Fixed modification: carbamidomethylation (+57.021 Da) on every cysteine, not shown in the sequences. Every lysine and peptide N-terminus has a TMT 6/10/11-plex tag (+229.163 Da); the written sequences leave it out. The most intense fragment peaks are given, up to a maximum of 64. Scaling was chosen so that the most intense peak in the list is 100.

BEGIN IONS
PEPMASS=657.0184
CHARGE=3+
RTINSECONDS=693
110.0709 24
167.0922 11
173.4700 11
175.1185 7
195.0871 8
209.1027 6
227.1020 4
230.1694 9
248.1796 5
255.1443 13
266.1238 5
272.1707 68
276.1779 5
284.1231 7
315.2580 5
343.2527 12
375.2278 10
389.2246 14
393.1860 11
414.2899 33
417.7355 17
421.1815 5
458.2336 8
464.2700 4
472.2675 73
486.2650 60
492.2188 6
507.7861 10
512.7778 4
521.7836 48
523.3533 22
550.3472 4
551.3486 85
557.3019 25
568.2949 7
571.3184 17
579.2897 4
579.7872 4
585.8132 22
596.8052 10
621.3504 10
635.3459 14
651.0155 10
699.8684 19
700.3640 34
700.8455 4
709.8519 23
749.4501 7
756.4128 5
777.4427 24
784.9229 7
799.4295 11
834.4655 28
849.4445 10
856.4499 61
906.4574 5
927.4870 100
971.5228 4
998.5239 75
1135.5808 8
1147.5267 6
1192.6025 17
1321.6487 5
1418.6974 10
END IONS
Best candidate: IAHPEGHAAGVELGEPR
Probability: 0.99
Alternatives: none found
Mods: only the fixed ones; Calculated mass: 1968.0380 Da; Precursor mass error: -2.4 ppm; Bond coverage: 16 of 16; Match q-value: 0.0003; From protein: Putative woronin body protein (CTHT_0014000, G0S1L2); Residues: 352-368
Fragment matches:
175.12 y1
272.17 y2
458.23 y4
571.32 y5
700.36 y6
799.43 y7
856.45 y8
927.49 y9
998.52 y10
1135.58 y11
568.29 y11++
1192.60 y12
596.81 y12++
1321.65 y13
1418.70 y14
709.85 y14++
343.25 b1
414.29 b2
551.35 b3
276.18 b3++
777.44 b5
389.22 b5++
834.47 b6
417.74 b6++
971.52 b7
486.27 b7++
521.78 b8++
557.30 b9++
585.81 b10++
635.35 b11++
699.87 b12++
756.41 b13++
784.92 b14++
849.44 b15++
255.14 y2-NH3
700.85 y14-H2O++
512.78 b8-H2O++
315.26 a1
523.35 a3
749.45 a5
651.02 parent-H2O+++
167.09 int. GH-CO
195.09 int. GH
209.10 int. AH
227.10 int. PE
266.12 int. GHA
284.12 int. PEG
421.18 int. HPEG
492.22 int. PEGHA
110.07 imm. H
230.17 tag ion

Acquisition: Source organism: Thermochaetoides thermophila. Sample conditions: strain: CGMCC 3.17990; material: mycelium; medium: CCM medium; time: 3 days growth; temperature: 30, 50 and 55 °C mixed in one TMT set; fraction: 8. Cleavage enzyme: trypsin. Spectra from Q Exactive Plus, fragmentation method HCD.